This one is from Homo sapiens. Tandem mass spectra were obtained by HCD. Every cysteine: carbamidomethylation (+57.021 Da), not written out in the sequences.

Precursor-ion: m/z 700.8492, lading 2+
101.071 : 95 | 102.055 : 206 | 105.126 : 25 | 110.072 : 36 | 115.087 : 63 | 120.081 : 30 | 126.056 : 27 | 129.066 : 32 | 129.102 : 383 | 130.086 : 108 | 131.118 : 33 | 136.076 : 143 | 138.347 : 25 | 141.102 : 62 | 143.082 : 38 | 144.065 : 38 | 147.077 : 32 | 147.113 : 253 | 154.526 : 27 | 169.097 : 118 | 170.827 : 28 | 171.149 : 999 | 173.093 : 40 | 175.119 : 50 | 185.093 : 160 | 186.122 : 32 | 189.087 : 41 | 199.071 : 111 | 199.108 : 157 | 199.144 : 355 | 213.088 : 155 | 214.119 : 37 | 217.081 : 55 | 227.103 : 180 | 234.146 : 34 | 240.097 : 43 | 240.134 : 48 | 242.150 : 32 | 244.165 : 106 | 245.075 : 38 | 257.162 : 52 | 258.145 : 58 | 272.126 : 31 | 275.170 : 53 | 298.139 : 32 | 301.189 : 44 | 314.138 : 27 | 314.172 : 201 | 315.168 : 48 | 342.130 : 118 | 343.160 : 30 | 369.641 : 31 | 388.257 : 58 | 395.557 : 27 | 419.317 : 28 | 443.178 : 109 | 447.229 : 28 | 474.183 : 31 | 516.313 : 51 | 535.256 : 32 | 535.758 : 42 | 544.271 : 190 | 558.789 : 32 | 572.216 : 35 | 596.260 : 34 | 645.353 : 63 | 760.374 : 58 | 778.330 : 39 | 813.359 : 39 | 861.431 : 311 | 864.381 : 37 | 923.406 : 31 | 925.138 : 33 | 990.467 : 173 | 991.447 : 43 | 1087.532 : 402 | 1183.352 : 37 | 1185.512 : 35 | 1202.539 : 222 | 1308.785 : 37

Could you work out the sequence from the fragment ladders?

From precursor m/z 700.8492 and charge 2+, the neutral mass comes to 1399.684 Da.

y series, C-terminal end first, starting from the mass of water plus a proton (19.018):
y1 147.113: +128.095 = K
y2 275.170: +128.057 = Q
y3 388.257: +113.087 = L/I
y4 516.313: +128.056 = Q
y5 645.353: +129.040 = E
y6 760.374: +115.021 = D
y7 861.431: +101.057 = T
y8 990.467: +129.036 = E
y9 1087.532: +97.065 = P
The last y ion falls 313.16 short of MH+, which corresponds to a stretch that the mass alone does not identify

b ladder from the N-terminus, baseline proton = 1.007:
b2 199.144: +198.137 = a mass that would fit V + V
b3 314.172: +115.028 = D

These steps get as far as [198.137 Da]DPETDEQLQK, leaving the gaps open. Mass does not tell L from I, so L stands for either.

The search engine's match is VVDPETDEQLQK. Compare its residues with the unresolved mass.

Gap 198.137 -> VV (198.137)
The peptide's calculated mass is 1399.683 Da.

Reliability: confident
Assigned peaks:
m/z 101.07: Imm-Q
m/z 102.06: Imm-E
m/z 129.10: y1-H2O+
m/z 130.09: y1-NH3+
m/z 147.11: y1+
m/z 171.15: a2+
m/z 185.09: internal DP-CO
m/z 189.09: internal TD-CO
m/z 199.07: internal TD-H2O
m/z 199.11: internal PE-CO
m/z 199.14: b2+
m/z 213.09: internal DP
m/z 217.08: internal TD
m/z 227.10: internal PE
m/z 242.15: internal QL
m/z 245.08: internal DE
m/z 257.16: y2-H2O+
m/z 258.15: y2-NH3+
m/z 275.17: y2+
m/z 314.17: b3+
m/z 342.13: internal DPE
m/z 388.26: y3+
m/z 443.18: internal DPET
m/z 474.18: internal TDEQ
m/z 516.31: y4+
m/z 535.26: y9-H2O++
m/z 535.76: y9-NH3++
m/z 544.27: y9++
m/z 572.22: internal PETDE
m/z 645.35: y5+
m/z 760.37: y6+
m/z 861.43: y7+
m/z 990.47: y8+
m/z 1087.53: y9+
m/z 1185.51: y10-NH3+
m/z 1202.54: y10+